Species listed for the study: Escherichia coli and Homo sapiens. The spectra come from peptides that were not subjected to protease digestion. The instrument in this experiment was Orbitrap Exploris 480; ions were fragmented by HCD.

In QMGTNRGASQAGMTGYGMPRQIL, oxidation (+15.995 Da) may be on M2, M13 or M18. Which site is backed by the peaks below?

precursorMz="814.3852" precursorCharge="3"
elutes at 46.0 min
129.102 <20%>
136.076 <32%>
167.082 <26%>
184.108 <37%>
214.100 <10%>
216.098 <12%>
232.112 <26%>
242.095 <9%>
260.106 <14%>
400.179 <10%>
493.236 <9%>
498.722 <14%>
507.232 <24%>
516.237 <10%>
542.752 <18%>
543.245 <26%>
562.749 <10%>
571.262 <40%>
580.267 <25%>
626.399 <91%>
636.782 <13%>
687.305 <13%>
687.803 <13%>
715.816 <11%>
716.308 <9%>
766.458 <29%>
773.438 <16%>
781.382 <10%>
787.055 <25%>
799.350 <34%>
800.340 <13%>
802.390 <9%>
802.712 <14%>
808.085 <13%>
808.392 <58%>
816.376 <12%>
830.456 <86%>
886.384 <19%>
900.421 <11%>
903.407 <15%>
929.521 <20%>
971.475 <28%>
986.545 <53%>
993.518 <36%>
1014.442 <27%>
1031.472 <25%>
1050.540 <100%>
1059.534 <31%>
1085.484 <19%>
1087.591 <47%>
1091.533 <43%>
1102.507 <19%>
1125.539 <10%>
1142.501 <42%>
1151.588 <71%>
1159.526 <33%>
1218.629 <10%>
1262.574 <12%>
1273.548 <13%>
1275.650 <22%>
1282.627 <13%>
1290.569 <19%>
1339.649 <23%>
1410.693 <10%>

Assigned site M18: QMGTNRGASQAGMTGYGM(ox)PRQIL. Ion evidence (y7 at 830.456, y9 at 1050.540 and y10 at 1151.588) fits M18, not M13. y7 at 830.456, y9 at 1050.540 and y10 at 1151.588 will fit M18 but will not fit M2.

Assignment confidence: confident, 99%
Marked peaks: y9 = 1050.540; y5 = 626.399; y7 = 830.456; y10 = 1151.588; y9-CH4SO = 986.545; y10-CH4SO = 1087.591; y21²⁺ = 1091.533; b12-NH3 = 1142.501; b12-H2O²⁺ = 571.262; y8 = 993.518; b8-NH3 = 799.350; b12 = 1159.526; imm Y = 136.076; y21-CH4SO²⁺ = 1059.534; y7-CH4SO = 766.458; b10-NH3 = 1014.442; a2 = 232.112; b11-NH3²⁺ = 543.245; b10 = 1031.472; b12²⁺ = 580.267; b10-H2O²⁺ = 507.232; y12 = 1339.649; y12-CH4SO = 1275.650; y8-CH4SO = 929.521; b11-NH3 = 1085.484; b11 = 1102.507; b9-NH3 = 886.384; b13 = 1290.569; b11-H2O²⁺ = 542.752; y6 = 773.438; b9 = 903.407; b2 = 260.106; b13-H2O²⁺ = 636.782; b14-NH3²⁺ = 687.803; b14-H2O²⁺ = 687.305; b13-NH3 = 1273.548; y11 = 1282.627; TN internal = 216.098; b8 = 816.376; a13 = 1262.574; b15-H2O²⁺ = 715.816; y13 = 1410.693; y11-CH4SO = 1218.629; b10²⁺ = 516.237; b8-NH3²⁺ = 400.179; b15-NH3²⁺ = 716.308; b2-H2O = 242.095